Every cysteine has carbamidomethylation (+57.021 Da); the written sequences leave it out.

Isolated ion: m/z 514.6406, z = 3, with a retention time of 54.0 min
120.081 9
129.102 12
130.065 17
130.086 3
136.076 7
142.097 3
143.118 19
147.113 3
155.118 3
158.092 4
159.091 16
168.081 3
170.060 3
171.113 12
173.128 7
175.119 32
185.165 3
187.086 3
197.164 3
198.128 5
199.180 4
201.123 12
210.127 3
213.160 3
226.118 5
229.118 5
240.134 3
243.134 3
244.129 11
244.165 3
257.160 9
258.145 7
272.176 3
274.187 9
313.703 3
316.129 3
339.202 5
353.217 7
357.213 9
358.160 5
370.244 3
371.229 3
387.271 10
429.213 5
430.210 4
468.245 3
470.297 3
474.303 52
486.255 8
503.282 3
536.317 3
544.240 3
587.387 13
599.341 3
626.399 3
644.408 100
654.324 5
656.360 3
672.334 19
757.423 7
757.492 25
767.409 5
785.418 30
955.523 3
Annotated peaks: 143.118 (IG-28 internal), 158.092 (y1-17), 159.091 (imm W), 171.113 (IG internal), 173.128 (LS-28 internal), 175.119 (y1), 185.165 (LV-28 internal), 201.123 (LS internal), 213.160 (LV internal), 226.118 (b2-18), 229.118 (DL internal), 240.134 (GLS-18 internal), 243.134 (LE internal), 244.129 (b2), 257.160 (y2-17), 258.145 (GLS internal), 274.187 (y2), 313.703 (y6-18^2), 316.129 (EW internal), 339.202 (b3-18), 357.213 (b3), 358.160 (DLE internal), 370.244 (y3-17), 371.229 (IGLS internal), 387.271 (y3), 429.213 (LEW internal), 468.245 (b4-18), 474.303 (y4), 486.255 (b4), 544.240 (DLEW internal), 587.387 (y5), 626.399 (y6-18), 644.408 (y6), 654.324 (b5-18), 672.334 (b5), 757.423 (a6), 757.492 (y7), 767.409 (b6-18), 785.418 (b6), 955.523 (b8)
Sequences that fit:
1. KDLEWLIGLSLVR [0.99]
Modified residues: none; Elemental formula: C72H120N18O19; Calculated mass: 1540.8977 Da; Mass error: +1.5 ppm; Backbone bonds with an ion: 11 of 12; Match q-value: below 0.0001; Protein's organism: Aliivibrio salmonicida

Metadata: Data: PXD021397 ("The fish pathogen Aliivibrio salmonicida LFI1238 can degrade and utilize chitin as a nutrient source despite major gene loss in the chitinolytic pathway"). In terms of species, the sample is from Aliivibrio salmonicida LFI1238. The sample: strain: LFI1238; medium: minimal medium with 1% beta-chitin as sole carbon source; time: mid-exponential phase. Digestion of the proteins employed trypsin. Acquisition details: instrument Q Exactive, fragmentation HCD.